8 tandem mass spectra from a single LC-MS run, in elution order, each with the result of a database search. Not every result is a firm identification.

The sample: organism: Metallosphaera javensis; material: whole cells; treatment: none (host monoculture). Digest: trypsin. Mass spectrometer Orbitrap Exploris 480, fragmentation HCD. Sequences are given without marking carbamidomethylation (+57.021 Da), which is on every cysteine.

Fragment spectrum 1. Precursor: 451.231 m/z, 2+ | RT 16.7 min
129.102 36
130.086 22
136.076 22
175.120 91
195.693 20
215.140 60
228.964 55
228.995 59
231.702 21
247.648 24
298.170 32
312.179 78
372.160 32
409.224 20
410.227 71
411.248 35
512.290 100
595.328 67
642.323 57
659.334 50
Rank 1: ELM[Oxidation]TVHR, probability 0.95
Calculated monoisotopic mass: 900.4487 Da
Observed mass: 900.447 Da
Fragment annotation:
129.102 36 n/a
130.086 22 n/a
136.076 22 n/a
175.120 91 y1
195.693 20 n/a
215.140 60 a2
228.964 55 n/a
228.995 59 n/a
231.702 21 n/a
247.648 24 y4-H2O²⁺
298.170 32 n/a
312.179 78 y2
372.160 32 b3-H2O
409.224 20 n/a
410.227 71 n/a
411.248 35 y3
512.290 100 y4
595.328 67 n/a
642.323 57 n/a
659.334 50 y5

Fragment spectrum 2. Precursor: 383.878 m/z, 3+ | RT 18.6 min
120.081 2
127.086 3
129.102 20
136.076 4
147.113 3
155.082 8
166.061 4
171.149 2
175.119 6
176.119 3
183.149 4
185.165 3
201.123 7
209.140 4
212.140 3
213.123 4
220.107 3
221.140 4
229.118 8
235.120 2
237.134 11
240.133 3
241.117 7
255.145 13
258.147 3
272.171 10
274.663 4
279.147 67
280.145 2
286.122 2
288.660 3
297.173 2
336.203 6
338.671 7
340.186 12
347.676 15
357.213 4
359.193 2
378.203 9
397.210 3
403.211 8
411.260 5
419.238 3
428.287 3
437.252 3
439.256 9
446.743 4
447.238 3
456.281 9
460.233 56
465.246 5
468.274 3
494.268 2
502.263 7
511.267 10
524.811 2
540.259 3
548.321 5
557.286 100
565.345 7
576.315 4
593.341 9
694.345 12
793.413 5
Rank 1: unassigned
Observed mass: 1148.612 Da

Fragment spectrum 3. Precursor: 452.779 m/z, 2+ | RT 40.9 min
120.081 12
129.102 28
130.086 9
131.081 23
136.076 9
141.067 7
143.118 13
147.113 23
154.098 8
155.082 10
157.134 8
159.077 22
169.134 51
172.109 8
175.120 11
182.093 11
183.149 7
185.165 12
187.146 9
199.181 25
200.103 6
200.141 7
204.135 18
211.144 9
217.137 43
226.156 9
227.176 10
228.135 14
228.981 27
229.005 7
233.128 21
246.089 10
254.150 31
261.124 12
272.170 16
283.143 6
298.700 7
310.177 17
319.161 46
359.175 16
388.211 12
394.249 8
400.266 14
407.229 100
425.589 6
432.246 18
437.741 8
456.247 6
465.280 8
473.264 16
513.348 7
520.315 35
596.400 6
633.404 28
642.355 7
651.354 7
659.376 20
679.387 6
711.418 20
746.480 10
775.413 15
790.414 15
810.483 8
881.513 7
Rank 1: GTIILPYK, probability 0.98
Calculated monoisotopic mass: 903.5430 Da
Observed mass: 903.543 Da
Fragment annotation:
120.081 12 n/a
129.102 28 y1-H2O
130.086 9 y1-NH3
131.081 23 a2
136.076 9 Y immonium
141.067 7 b2-H2O
143.118 13 n/a
147.113 23 y1
154.098 8 n/a
155.082 10 n/a
157.134 8 n/a
159.077 22 b2
169.134 51 n/a
172.109 8 n/a
175.120 11 n/a
182.093 11 n/a
183.149 7 n/a
185.165 12 n/a
187.146 9 n/a
199.181 25 n/a
200.103 6 n/a
200.141 7 n/a
204.135 18 n/a
211.144 9 n/a
217.137 43 n/a
226.156 9 n/a
227.176 10 n/a
228.135 14 n/a
228.981 27 n/a
229.005 7 n/a
233.128 21 n/a
246.089 10 n/a
254.150 31 b3-H2O
261.124 12 n/a
272.170 16 n/a
283.143 6 n/a
298.700 7 n/a
310.177 17 y2
319.161 46 n/a
359.175 16 n/a
388.211 12 n/a
394.249 8 n/a
400.266 14 n/a
407.229 100 y3
425.589 6 n/a
432.246 18 n/a
437.741 8 n/a
456.247 6 n/a
465.280 8 n/a
473.264 16 n/a
513.348 7 n/a
520.315 35 y4
596.400 6 n/a
633.404 28 y5
642.355 7 n/a
651.354 7 n/a
659.376 20 n/a
679.387 6 n/a
711.418 20 n/a
746.480 10 y6
775.413 15 n/a
790.414 15 n/a
810.483 8 n/a
881.513 7 n/a

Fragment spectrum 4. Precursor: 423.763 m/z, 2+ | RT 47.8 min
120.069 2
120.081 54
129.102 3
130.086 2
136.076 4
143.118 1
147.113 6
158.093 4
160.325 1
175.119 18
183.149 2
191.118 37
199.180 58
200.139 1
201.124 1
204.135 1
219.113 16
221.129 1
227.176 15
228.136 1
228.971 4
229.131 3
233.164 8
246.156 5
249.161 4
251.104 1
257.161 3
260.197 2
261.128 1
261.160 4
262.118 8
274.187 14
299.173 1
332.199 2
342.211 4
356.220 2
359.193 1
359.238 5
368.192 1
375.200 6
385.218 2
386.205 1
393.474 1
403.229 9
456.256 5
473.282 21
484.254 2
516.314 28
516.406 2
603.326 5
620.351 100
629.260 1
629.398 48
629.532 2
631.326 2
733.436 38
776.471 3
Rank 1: ILFNLAR, probability 0.90; LLFNLAR, probability 0.05
Calculated monoisotopic mass: 845.5123 Da
Observed mass: 845.511 Da
Fragment annotation (top candidate):
120.069 2 n/a
120.081 54 F immonium
129.102 3 n/a
130.086 2 n/a
136.076 4 n/a
143.118 1 n/a
147.113 6 n/a
158.093 4 y1-NH3
160.325 1 n/a
175.119 18 y1
183.149 2 n/a
191.118 37 n/a
199.180 58 a2
200.139 1 int(NL-CO)
201.124 1 n/a
204.135 1 n/a
219.113 16 n/a
221.129 1 n/a
227.176 15 b2
228.136 1 int(NL)
228.971 4 n/a
229.131 3 y2-NH3
233.164 8 int(LF-CO)
246.156 5 y2
249.161 4 n/a
251.104 1 n/a
257.161 3 n/a
260.197 2 n/a
261.128 1 n/a
261.160 4 int(LF)
262.118 8 int(FN)
274.187 14 n/a
299.173 1 int(NLA)
332.199 2 n/a
342.211 4 y3-NH3
356.220 2 n/a
359.193 1 n/a
359.238 5 y3
368.192 1 n/a
375.200 6 int(LFN)
385.218 2 n/a
386.205 1 n/a
393.474 1 n/a
403.229 9 n/a
456.256 5 y4-NH3
473.282 21 y4
484.254 2 n/a
516.314 28 n/a
516.406 2 n/a
603.326 5 y5-NH3
620.351 100 y5
629.260 1 n/a
629.398 48 n/a
629.532 2 n/a
631.326 2 n/a
733.436 38 y6
776.471 3 n/a

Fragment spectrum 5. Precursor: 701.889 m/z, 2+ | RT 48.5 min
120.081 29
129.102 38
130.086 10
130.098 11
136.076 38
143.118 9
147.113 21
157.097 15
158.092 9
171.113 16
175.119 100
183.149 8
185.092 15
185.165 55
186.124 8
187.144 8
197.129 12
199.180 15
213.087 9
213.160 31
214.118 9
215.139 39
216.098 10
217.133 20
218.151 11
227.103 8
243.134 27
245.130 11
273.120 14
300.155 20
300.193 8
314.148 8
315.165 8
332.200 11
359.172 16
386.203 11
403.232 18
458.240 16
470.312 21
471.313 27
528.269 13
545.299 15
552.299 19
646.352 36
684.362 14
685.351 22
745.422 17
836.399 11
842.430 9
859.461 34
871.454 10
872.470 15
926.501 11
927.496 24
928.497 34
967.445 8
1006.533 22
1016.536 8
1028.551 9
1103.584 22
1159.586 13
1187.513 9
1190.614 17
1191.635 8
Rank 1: no reliable match
Observed mass: 1401.763 Da

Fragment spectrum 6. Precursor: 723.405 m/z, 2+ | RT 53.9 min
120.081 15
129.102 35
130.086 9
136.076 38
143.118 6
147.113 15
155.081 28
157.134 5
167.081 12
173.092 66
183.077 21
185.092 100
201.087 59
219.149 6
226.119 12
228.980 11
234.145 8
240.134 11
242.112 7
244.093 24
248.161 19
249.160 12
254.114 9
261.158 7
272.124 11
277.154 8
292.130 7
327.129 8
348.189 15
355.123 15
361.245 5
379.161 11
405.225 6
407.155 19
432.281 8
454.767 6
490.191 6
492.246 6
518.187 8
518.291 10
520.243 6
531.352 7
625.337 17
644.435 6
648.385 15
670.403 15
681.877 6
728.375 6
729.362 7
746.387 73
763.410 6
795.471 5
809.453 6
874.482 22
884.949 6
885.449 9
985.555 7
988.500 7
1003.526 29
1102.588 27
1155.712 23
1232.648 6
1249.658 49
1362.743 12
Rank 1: unassigned
Observed mass: 1444.795 Da

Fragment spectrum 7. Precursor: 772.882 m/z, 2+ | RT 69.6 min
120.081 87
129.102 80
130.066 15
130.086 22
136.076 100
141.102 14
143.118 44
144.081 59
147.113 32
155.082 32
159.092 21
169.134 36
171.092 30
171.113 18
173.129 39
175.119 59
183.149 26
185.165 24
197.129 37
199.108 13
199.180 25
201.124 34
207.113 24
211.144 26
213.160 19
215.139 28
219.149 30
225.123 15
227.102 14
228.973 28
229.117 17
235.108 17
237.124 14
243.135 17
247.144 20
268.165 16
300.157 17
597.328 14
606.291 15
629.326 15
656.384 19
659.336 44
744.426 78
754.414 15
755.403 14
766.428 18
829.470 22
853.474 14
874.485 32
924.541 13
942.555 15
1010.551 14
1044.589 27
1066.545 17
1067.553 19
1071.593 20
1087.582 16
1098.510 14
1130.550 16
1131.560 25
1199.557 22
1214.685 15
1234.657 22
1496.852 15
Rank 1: VFVTGCDFPFLSR, probability 0.70; another sequence or form, probability 0.30
Observed mass: 1543.749 Da
Fragment annotation:
120.081 87 F immonium
129.102 80 n/a
130.066 15 n/a
130.086 22 n/a
136.076 100 n/a
141.102 14 n/a
143.118 44 n/a
144.081 59 n/a
147.113 32 n/a
155.082 32 n/a
159.092 21 n/a
169.134 36 n/a
171.092 30 n/a
171.113 18 n/a
173.129 39 n/a
175.119 59 y1
183.149 26 n/a
185.165 24 n/a
197.129 37 n/a
199.108 13 n/a
199.180 25 n/a
201.124 34 n/a
207.113 24 n/a
211.144 26 n/a
213.160 19 n/a
215.139 28 n/a
219.149 30 a2
225.123 15 n/a
227.102 14 n/a
228.973 28 n/a
229.117 17 n/a
235.108 17 n/a
237.124 14 n/a
243.135 17 n/a
247.144 20 b2
268.165 16 n/a
300.157 17 n/a
597.328 14 n/a
606.291 15 n/a
629.326 15 n/a
656.384 19 n/a
659.336 44 n/a
744.426 78 n/a
754.414 15 n/a
755.403 14 n/a
766.428 18 y6
829.470 22 n/a
853.474 14 n/a
874.485 32 n/a
924.541 13 n/a
942.555 15 n/a
1010.551 14 n/a
1044.589 27 n/a
1066.545 17 n/a
1067.553 19 n/a
1071.593 20 n/a
1087.582 16 n/a
1098.510 14 y9
1130.550 16 n/a
1131.560 25 n/a
1199.557 22 y10
1214.685 15 n/a
1234.657 22 n/a
1496.852 15 n/a

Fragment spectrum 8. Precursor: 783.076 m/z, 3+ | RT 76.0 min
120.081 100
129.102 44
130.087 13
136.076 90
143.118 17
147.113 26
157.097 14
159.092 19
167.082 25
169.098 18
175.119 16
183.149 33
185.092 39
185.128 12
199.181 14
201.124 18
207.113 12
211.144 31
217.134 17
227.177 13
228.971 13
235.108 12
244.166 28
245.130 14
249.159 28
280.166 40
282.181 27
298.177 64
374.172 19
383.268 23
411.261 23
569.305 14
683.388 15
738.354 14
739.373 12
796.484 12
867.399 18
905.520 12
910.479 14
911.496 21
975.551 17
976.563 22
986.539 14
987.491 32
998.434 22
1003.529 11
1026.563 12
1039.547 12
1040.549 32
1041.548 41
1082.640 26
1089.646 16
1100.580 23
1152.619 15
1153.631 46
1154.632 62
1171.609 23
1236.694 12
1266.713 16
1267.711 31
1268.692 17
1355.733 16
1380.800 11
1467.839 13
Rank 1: KIGIWIDEAPLIMEVDYWR, probability 0.85; another sequence or form, probability 0.15
Calculated monoisotopic mass: 2346.2082 Da
Observed mass: 2346.206 Da
Fragment annotation:
120.081 100 n/a
129.102 44 n/a
130.087 13 n/a
136.076 90 Y immonium
143.118 17 n/a
147.113 26 n/a
157.097 14 n/a
159.092 19 W immonium
167.082 25 n/a
169.098 18 n/a
175.119 16 y1
183.149 33 n/a
185.092 39 n/a
185.128 12 n/a
199.181 14 n/a
201.124 18 n/a
207.113 12 n/a
211.144 31 n/a
217.134 17 n/a
227.177 13 n/a
228.971 13 n/a
235.108 12 n/a
244.166 28 n/a
245.130 14 n/a
249.159 28 n/a
280.166 40 n/a
282.181 27 b3-NH3
298.177 64 n/a
374.172 19 n/a
383.268 23 n/a
411.261 23 n/a
569.305 14 n/a
683.388 15 n/a
738.354 14 y5
739.373 12 n/a
796.484 12 n/a
867.399 18 y6
905.520 12 n/a
910.479 14 n/a
911.496 21 n/a
975.551 17 n/a
976.563 22 n/a
986.539 14 n/a
987.491 32 n/a
998.434 22 y7
1003.529 11 n/a
1026.563 12 b9
1039.547 12 n/a
1040.549 32 n/a
1041.548 41 n/a
1082.640 26 n/a
1089.646 16 n/a
1100.580 23 n/a
1152.619 15 n/a
1153.631 46 n/a
1154.632 62 n/a
1171.609 23 n/a
1236.694 12 b11
1266.713 16 n/a
1267.711 31 n/a
1268.692 17 n/a
1355.733 16 n/a
1380.800 11 n/a
1467.839 13 n/a